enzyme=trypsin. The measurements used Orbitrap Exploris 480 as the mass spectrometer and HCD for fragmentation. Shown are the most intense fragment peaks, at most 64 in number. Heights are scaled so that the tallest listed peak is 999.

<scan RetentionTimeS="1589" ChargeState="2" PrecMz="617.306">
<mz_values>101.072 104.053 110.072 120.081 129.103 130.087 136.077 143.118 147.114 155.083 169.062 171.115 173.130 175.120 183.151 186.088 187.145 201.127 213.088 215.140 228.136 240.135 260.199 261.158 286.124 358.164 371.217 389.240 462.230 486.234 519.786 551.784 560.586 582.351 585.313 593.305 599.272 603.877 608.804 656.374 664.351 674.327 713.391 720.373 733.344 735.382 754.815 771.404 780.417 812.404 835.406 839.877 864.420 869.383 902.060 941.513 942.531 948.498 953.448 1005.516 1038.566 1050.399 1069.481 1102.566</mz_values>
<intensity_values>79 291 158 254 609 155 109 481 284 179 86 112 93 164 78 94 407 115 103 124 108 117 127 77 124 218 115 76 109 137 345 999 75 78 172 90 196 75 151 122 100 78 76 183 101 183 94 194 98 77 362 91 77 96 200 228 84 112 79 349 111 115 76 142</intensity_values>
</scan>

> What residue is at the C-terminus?
Arginine, i.e. R.

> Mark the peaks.
175.120: y1 +R
720.373: y6
835.406: y7 +D
948.498: y8 +I
1005.516: y9 +G
1102.566: y10 +P
551.784: y10^2
286.124: b3 +MPG
656.374: y6-CH4SO
771.404: y7-CH4SO
941.513: y9-CH4SO
1038.566: y10-CH4SO
519.786: y10-CH4SO^2
608.804: parent-NH3^2
104.053: imm M

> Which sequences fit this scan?
MPGIDGM[Oxidation]EVLR
Reliability: 99%

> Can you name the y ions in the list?
y1, y6, y7, y8, y9 and y10.

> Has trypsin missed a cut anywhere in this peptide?
Zero.